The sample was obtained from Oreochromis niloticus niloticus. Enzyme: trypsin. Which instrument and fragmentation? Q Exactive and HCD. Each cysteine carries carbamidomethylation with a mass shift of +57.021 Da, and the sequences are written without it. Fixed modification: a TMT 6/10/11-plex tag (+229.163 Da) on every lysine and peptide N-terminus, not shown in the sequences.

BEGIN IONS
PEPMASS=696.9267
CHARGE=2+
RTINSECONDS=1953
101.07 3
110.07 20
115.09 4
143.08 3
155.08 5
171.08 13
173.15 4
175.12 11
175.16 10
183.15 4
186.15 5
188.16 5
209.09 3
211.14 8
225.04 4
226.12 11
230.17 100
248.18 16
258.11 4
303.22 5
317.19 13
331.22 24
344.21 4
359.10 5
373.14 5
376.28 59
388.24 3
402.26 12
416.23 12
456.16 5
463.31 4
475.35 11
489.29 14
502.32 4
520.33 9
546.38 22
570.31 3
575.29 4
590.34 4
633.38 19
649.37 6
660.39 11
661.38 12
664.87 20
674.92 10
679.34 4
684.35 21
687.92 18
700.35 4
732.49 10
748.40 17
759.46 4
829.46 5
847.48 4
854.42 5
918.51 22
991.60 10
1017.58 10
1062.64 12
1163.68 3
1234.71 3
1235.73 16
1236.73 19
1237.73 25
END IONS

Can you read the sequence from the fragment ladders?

With m/z 696.9267 and charge 2+, the precursor has a neutral mass of 1391.839 Da.

y ladder from the C-terminus, baseline water + proton = 19.018:
y1 376.28: +357.26 = K(+229.16)
y2 475.35: +99.07 = V
y3 546.38: +71.03 = A
y5 732.49: +186.11 = maybe S + V; order not shown
y 991.60: +259.11 = maybe C(+57.02) + V, or M + Q; order not shown
y 1062.64: +71.04 = A
The whole peptide (MH+) lies 330.21 above the last y ion, matching T with the terminal +229.16

We read the b series from the N-terminus, starting from a proton (1.007):
b1 331.22: +330.21 = T with the terminal +229.16
b2 402.26: +71.04 = A
b3 489.29: +87.03 = S
b4 590.34: +101.05 = T
b5 661.38: +71.04 = A
b6 748.40: +87.02 = S
b7 847.48: +99.08 = V
b8 918.51: +71.03 = A
b9 1017.58: +99.07 = V
MH+ minus water minus the last b ion: 357.26 = K(+229.16)

Result: TASTASVAVK, 1391.839 Da (calculated).

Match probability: 99%
What each peak is:
230.17 cleaved tag
303.22 a1
331.22 b1
376.28 y1
402.26 b2
475.35 y2
489.29 b3
546.38 y3
590.34 b4
633.38 a5
661.38 b5
687.92 precursor-H2O(2+)
732.49 y5
748.40 b6
829.46 b7-H2O
847.48 b7
918.51 b8
991.60 y8
1017.58 b9
1062.64 y9